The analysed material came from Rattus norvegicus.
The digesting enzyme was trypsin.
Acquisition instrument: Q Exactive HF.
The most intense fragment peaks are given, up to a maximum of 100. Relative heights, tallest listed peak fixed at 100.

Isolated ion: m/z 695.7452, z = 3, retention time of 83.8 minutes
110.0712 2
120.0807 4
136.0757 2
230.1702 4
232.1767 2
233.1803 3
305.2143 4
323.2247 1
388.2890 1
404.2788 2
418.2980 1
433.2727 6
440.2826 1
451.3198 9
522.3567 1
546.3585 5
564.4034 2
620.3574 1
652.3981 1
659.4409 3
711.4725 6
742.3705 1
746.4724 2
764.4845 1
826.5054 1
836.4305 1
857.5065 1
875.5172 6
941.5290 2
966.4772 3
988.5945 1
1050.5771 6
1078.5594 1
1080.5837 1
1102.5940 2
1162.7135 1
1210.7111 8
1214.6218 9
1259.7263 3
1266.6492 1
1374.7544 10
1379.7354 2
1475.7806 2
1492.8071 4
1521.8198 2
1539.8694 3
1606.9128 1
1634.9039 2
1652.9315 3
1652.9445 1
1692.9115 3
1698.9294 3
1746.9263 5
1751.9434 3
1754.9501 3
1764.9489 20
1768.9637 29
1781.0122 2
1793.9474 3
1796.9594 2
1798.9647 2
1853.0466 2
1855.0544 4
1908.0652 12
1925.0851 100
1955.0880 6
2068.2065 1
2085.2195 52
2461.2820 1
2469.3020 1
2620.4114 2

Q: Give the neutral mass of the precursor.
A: Applying (m/z − 1.00728) × 3 yields 2084.214 Da.

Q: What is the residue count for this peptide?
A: Peptide length = 12 residues.

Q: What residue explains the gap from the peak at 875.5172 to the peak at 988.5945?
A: The gap equals 113.0773 and corresponds to leucine or isoleucine (L/I), which has a residue mass of 113.0841.

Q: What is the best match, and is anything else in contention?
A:
1. (+304.21)-QIISELRDDFLK(+304.21) (almost certain)

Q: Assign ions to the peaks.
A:
2085.22: precursor
1374.75: b(9)
451.32: y(1)
1210.71: y(7)
433.27: b(1)
711.47: y(3)
875.52: b(5)
546.36: b(2)
120.08: imm F
305.21: tag ion
659.44: b(3)
1539.87: y(10)
1259.73: b(8)
564.40: y(2)
1634.90: b(11)
941.53: y(5)
746.47: b(4)
1521.82: b(10)
857.51: b(5)-H2O
826.51: y(4)
1606.91: a(11)
1652.94: y(11)
988.59: b(6)

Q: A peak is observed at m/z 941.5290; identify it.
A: That's y(5) at m/z 941.5290, in other words the last 5 residues (DDFLK), charge 1+.

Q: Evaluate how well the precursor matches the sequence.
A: The error is +0.5 ppm relative to the theoretical m/z of 695.7448.

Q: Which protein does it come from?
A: 25-hydroxycholesterol 7-alpha-hydroxylase (Cyp7b1, Q63688), residues 112 to 123.